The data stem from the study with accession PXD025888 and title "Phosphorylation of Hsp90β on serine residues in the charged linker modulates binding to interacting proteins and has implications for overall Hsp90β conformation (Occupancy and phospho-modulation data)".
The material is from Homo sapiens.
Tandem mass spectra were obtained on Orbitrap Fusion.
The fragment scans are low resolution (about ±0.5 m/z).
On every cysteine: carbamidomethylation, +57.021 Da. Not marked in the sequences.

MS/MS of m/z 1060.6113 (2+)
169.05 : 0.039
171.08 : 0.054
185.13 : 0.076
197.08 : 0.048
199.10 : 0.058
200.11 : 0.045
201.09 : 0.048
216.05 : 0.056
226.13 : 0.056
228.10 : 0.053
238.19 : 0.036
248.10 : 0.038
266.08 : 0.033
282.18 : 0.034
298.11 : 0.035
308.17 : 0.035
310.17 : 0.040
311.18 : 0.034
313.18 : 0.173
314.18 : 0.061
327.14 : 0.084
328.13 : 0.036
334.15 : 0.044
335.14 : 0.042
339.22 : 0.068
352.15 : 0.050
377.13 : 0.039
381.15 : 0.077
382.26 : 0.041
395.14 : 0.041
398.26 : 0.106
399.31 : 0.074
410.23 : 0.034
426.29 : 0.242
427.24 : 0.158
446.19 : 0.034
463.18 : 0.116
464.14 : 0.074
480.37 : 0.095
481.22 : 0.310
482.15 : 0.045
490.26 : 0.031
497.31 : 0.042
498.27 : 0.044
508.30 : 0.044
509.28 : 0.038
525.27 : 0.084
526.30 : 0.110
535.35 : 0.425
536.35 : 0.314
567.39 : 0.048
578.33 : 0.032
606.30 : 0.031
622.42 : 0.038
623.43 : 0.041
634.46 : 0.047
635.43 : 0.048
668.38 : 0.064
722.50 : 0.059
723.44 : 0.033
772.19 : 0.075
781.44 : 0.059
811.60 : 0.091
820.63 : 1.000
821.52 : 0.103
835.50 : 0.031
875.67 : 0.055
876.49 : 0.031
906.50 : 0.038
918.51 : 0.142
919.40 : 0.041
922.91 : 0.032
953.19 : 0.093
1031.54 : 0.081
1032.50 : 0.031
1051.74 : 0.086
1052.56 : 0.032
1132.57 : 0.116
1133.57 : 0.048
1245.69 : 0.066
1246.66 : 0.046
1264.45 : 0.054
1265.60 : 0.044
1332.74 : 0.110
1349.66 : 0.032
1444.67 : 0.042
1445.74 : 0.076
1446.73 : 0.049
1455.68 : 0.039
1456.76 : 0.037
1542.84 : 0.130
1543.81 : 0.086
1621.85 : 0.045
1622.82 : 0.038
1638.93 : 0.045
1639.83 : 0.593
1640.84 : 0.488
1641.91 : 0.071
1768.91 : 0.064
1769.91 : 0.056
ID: NTK[Label:13C(6)15N(2)]EPPLSLTIHLTSPVVR[Label:13C(6)15N(4)]
ID confidence: 0.99
Other contenders: nothing close
Mass error: -1.9 ppm
Intensity explained: 47%
Bonds covered: 15 of 18
Source protein: Interleukin enhancer-binding factor 3 (ILF3, Q12906)
Species: Homo sapiens
Order taken from the database: N1-T2, P16-V18
Interpreted peaks: 820.63 = y15++, 1639.83 = y15, 481.22 = b4, 918.51 = y8, 1542.84 = y14, 1132.57 = y10, 463.18 = b4-H2O, 1332.74 = y12, 480.37 = y4, 953.19 = y17++, 811.60 = y15-H2O++, 1543.81 = y14 isotope, 1051.74 = precursor-H2O++, 1031.54 = y9, 185.13 = y1, 1445.74 = y13, 1245.69 = y11, 1768.91 = y16, 668.38 = y6, 781.44 = y7, 199.10 = b2-NH3, 216.05 = b2, 1769.91 = y16 isotope, 352.15 = b3, 1446.73 = y13 isotope, 1133.57 = y10 isotope, 567.39 = y5, 1246.66 = y11 isotope, 482.15 = b4 isotope, 1621.85 = y15-H2O, 334.15 = b3-H2O, 623.43 = y11++, 919.40 = y8 isotope, 266.08 = y2-H2O, 578.33 = b5, 1032.50 = y9 isotope